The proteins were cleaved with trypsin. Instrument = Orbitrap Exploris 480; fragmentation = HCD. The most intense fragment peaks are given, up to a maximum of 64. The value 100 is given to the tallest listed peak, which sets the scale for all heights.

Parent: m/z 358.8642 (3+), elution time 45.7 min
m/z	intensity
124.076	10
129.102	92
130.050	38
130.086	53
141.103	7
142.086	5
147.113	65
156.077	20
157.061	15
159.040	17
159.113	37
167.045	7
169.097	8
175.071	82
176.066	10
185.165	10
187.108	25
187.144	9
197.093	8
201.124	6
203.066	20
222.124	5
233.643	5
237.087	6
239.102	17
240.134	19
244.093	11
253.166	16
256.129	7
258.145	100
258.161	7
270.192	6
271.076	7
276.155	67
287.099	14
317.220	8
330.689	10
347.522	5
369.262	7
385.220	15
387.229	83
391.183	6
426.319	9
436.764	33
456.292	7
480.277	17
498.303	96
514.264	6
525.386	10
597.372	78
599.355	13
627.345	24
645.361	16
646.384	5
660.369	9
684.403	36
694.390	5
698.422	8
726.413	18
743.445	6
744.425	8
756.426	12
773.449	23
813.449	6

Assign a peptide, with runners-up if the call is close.
1. DSVLRLDEK, probability 0.99

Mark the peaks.
- y1, 147.113
- y2, 276.155
- y3, 391.183
- y5, 660.369
- y5^2+, 330.689
- y6, 773.449
- y6^2+, 387.229
- y7^2+, 436.764
- y8^2+, 480.277
- b2, 203.066
- b6, 684.403
- y1-H2O, 129.102
- y1-NH3, 130.086
- y2-H2O, 258.145
- y6-NH3, 756.426
- a2, 175.071
- internal-SV-CO, 159.113
- internal-SV-H2O, 169.097
- internal-SV, 187.108
- internal-LR, 270.192
- internal-VLR, 369.262
- internal-RLD, 385.220
- internal-SVLR, 456.292
- internal-LRLD, 498.303
- internal-RLDE, 514.264

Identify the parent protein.
Talin-1 isoform X1 (LOC113499982, A0A7E5W6Y1), residues 345 to 353.